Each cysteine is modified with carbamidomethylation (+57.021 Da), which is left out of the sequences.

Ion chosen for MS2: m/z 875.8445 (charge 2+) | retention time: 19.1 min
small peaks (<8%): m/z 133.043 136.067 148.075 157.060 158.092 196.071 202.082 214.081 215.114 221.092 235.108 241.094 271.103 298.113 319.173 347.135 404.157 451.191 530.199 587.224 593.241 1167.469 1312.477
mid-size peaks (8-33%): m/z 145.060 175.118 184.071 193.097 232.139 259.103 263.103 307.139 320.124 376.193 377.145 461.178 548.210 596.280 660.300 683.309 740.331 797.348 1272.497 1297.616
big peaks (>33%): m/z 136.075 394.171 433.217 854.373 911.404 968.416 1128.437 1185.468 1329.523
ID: SGGGYGSGCGGGGGSYGGSGR
Reliability: 99%
Molecular formula: C67H99N25O29S | Theoretical neutral mass: 1749.6761 Da | Precursor mass error: -1.0 ppm | Explained intensity: 78% | Bonds covered: 19 of 20 | Organism: Homo sapiens | Precursor neutral mass: 1749.674 Da | Residues whose order the peaks leave open: S1-G2
Peaks accounted for:
C(cam) immonium: 133.04
Y immonium: 136.08
b2: 145.06
y1-NH3: 158.09
y1: 175.12
b3-H2O: 184.07
int GY-CO: 193.10
b3: 202.08
y2-NH3: 215.11
int GY: 221.09
y2: 232.14
b4-H2O: 241.09
b4: 259.10
y3: 319.17
y4: 376.19
b5-H2O: 404.16
y5: 433.22
b6-H2O: 461.18
b7-H2O: 548.21
y14^2: 593.24
y6: 596.28
y7: 683.31
y8: 740.33
y9: 797.35
y10: 854.37
y11: 911.40
y12: 968.42
y13: 1128.44
y14-H2O: 1167.47
y14: 1185.47
y15: 1272.50
y16-NH3: 1312.48
y16: 1329.52

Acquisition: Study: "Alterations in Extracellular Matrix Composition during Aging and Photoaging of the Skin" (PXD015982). Sample: Homo sapiens. Recorded for this sample: material: skin, inner arm (sun-protected). The digestion used trypsin. Mass spectrometer used: LTQ Orbitrap Velos.